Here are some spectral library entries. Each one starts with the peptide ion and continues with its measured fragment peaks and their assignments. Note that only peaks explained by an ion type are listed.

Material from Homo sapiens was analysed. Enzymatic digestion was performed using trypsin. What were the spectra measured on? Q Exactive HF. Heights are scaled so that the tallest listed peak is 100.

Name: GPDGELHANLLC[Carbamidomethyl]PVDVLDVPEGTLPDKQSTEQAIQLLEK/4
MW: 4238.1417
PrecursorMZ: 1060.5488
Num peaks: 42
312.156 88 int PVD
328.187 12 int DVL
341.183 16 int PDK
357.159 28 int C[Carbamidomethyl]PV
385.173 13 int PEGT
389.240 22 y3
411.224 30 int PVDV
443.215 15 int DVLD
472.187 36 int C[Carbamidomethyl]PVD
498.257 18 int PEGTL
502.325 30 y4
613.357 12 y5-NH3
630.383 19 y5
706.321 14 b7
743.464 13 y6
777.351 17 b8
786.362 12 b15-NH3 2+
794.875 16 b15 2+
864.460 15 y15 2+
891.396 19 b9
976.482 12 a10
1000.041 13 y18 2+
1004.481 46 b10
1099.544 14 b11-H2O
1100.544 16 b11-NH3
1104.576 21 y20-NH3 2+
1113.089 85 y20 2+
1117.566 100 b11
1162.615 20 y21 2+
1220.125 15 y22 2+
1220.635 27 y22 2+ iso1
1249.603 11 a12
1259.681 18 y11
1276.670 16 y23 2+
1277.173 30 y23 2+ iso1
1277.588 89 b12
1387.742 11 y12
1473.705 11 b14
1515.832 13 y13
1727.922 63 y15
2225.165 11 y20
2226.159 18 y20 iso1
Posterior probability: 0.99

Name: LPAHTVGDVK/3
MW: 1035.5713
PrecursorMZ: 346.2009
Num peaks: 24
72.082 26 imm. V
74.061 7 y1 2+
84.082 64 imm. K-NH3
86.098 100 imm. L/I
101.109 3 imm. K
110.072 67 imm. H
129.103 71 y1-H2O
130.087 53 y1-NH3
147.114 50 y1
173.130 18 int TV-CO
181.109 4 y3 2+
183.150 4 a2
201.124 5 int TV
209.104 9 int AH
221.105 3 int HT-H2O
228.171 7 y2-H2O
239.115 7 int HT
246.183 41 y2
306.156 8 int PAH
310.188 10 b6 2+
378.206 3 y7 2+
407.204 4 int PAHT
418.230 5 y4
517.299 3 y5
Posterior probability: 0.99

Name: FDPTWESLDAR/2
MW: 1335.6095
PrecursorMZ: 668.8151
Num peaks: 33
120.081 62 imm. F
158.092 6 y1-NH3
159.092 40 imm. W
171.113 41 int PT-CO
173.129 4 int SL-CO
175.119 20 y1
181.098 9 int PT-H2O
199.108 20 int PT
201.124 3 int SL
229.130 5 y2-NH3
235.108 12 a2
246.157 100 y2
260.140 8 int TW-CO
263.103 6 b2
270.124 4 int TW-H2O
288.134 7 int TW
296.125 4 int DPT-H2O
298.119 3 int WE-H2O
314.135 3 int DPT
316.130 3 int WE
344.157 3 y3-NH3
361.183 5 y3
367.176 7 int PTW-H2O
385.187 3 int PTW
430.200 3 y7-NH3 2+
474.267 4 y4
514.230 3 int PTWE
537.765 7 y9 2+
561.300 32 y5
672.333 5 y6-H2O
690.343 31 y6
876.422 21 y7
977.470 7 y8
Posterior probability: 0.99